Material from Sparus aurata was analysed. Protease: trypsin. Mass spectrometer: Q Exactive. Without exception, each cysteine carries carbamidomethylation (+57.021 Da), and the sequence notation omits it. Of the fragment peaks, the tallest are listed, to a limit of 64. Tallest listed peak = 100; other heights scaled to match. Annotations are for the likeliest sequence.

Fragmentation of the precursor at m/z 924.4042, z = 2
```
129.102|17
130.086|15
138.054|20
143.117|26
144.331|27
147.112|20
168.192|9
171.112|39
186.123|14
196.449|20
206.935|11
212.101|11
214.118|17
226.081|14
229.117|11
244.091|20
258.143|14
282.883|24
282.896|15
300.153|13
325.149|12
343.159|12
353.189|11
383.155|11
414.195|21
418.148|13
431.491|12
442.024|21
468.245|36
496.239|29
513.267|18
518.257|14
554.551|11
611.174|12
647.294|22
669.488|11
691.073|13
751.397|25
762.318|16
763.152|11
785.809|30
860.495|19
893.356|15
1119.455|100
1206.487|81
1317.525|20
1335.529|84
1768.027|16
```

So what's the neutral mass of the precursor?
Subtract 1.00728 from the m/z and multiply the result by 2: 1846.794 Da.

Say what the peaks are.
147.112: y1
518.257: y4
647.294: y5
762.318: y6
893.356: y7
1119.455: y9
1206.487: y10
1335.529: y11
171.112: b2
300.153: b3
414.195: b4
513.267: b5
129.102: y1-18
130.086: y1-17
258.143: y2-17
1317.525: y11-18
496.239: b5-17
143.117: a2
186.123: internal-NV-28
214.118: internal-NV
226.081: internal-EN-18
229.117: internal-VE
244.091: internal-EN
325.149: internal-ENV-18
343.159: internal-ENV

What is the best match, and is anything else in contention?
1. GLENVESPEMDEENQK (secure)

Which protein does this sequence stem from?
Condensin complex subunit 1 (NCAPD2, A0A671WGK4), residues 1294 to 1309.

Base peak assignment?
Peak at m/z 1119.455, assigned y9: the last 9 residues (PEMDEENQK), charge 1+.

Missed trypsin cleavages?
Missed cleavages: none.